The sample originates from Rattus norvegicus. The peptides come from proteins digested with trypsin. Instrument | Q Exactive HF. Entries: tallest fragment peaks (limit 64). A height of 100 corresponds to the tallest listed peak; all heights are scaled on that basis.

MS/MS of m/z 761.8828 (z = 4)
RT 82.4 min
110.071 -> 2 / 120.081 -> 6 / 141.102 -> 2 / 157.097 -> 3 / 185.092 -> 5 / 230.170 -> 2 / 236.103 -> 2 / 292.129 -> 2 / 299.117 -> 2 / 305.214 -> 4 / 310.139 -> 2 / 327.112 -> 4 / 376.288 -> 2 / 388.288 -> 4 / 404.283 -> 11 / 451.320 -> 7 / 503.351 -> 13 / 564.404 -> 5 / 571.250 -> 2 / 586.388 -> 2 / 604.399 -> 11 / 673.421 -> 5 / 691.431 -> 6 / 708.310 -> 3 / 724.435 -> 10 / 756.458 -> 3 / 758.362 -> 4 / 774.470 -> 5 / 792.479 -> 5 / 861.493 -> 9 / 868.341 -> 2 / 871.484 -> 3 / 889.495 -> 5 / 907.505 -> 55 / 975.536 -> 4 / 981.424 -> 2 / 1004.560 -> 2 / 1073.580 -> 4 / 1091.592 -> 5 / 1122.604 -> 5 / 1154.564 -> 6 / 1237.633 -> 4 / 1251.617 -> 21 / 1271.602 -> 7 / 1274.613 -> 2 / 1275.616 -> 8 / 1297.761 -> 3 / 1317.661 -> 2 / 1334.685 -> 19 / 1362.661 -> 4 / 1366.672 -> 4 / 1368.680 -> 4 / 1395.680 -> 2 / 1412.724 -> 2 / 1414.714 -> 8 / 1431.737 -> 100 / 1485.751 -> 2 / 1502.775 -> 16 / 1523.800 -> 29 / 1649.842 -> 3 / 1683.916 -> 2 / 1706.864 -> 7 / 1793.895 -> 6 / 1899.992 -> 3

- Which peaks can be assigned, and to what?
  m/z 451.320: y1 +K[+304.2071]
m/z 564.404: y2 +L
m/z 724.435: y3 +C[+57.0215]
m/z 861.493: y4 +H
m/z 975.536: y5 +N
m/z 1122.604: y6 +F
m/z 1237.633: y7 +D
m/z 1334.685: y8 +P
m/z 1431.737: y9 +P
m/z 1502.775: y10 +A
m/z 1649.842: y11 +F
m/z 1706.864: y12 +G
m/z 1793.895: y13 +S
m/z 404.283: b1 +[+304.2071]-V
m/z 503.351: b2 +V
m/z 604.399: b3 +T
m/z 691.431: b4 +S
m/z 792.479: b5 +T
m/z 907.505: b6 +D
m/z 1004.560: b7 +P
m/z 1091.592: b8 +S
m/z 1251.617: b9 +C[+57.0215]
m/z 1395.680: b11 +SG
m/z 1317.661: y8-NH3
m/z 1414.714: y9-NH3
m/z 1485.751: y10-NH3
m/z 586.388: b3-H2O
m/z 673.421: b4-H2O
m/z 774.470: b5-H2O
m/z 889.495: b6-H2O
m/z 1073.580: b8-H2O
m/z 376.288: a1
m/z 157.097: internal PS-CO
m/z 185.092: internal PS
m/z 292.129: internal SGF
m/z 310.139: internal PPD
m/z 571.250: internal PPDFN
m/z 708.310: internal PPDFNH
m/z 110.071: imm H
m/z 120.081: imm F
m/z 305.214: tag ion

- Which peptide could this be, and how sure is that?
    [+304.2071]-VVTSTDPSC[+57.0215]SGFAPPDFNHC[+57.0215]LK[+304.2071] | 0.99